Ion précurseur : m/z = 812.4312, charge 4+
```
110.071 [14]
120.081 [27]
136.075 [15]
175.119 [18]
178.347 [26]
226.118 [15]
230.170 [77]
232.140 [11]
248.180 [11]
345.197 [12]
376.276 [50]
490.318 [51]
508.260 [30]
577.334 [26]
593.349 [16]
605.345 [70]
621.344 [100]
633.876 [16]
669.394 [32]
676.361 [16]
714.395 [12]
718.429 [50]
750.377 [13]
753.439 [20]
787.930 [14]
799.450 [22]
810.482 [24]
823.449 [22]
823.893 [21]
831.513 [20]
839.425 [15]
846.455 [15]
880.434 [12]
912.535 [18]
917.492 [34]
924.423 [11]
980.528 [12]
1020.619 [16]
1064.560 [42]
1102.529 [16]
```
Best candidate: [TMT6plex]-DYIPQAFPGGHSM[Oxidation]ILDSEVLLIDNK[TMT6plex]
ID confidence: firm, 99%
Lower-ranked matches: none
Mods: a TMT 6/10/11-plex tag on the N-terminus, oxidation on M13 and a TMT 6/10/11-plex tag on K25
Chemical formula: C141[13C]8H234N32[15N]2O44S
Monoisotopic mass: 3245.7048 Da
Share of listed intensity explained: 67%
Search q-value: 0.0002
Protein match: DNA ligase 3 (LIG3, P49916)
Residues: 543-567
Organism: Homo sapiens
Neutral mass: 3245.696 Da
Order not fixed by the main ion series: P4-Q5, P8-S12, L15-E18, V19-L20
Assigned peaks:
mz,ion
110.07,imm. H
120.08,imm. F
136.08,imm. Y
226.12,int(PQ)
230.17,intact tag
345.20,b1
376.28,y1
490.32,y2
508.26,b2
593.35,a3
605.35,y3
621.34,b3
718.43,y4
750.38,b12²⁺
823.89,b13²⁺
831.51,y5
846.46,b5
880.43,b14²⁺
917.49,b6
1064.56,b7
1102.53,b18²⁺

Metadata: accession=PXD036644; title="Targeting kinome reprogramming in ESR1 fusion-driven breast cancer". The study's record names Homo sapiens and Mus musculus. Experimental condition: material: patient-derived xenograft tumor; clinical group: ER-positive breast cancer; fraction: 05. The enzyme used for digestion was trypsin. Note that the data were acquired on LTQ Orbitrap with HCD fragmentation.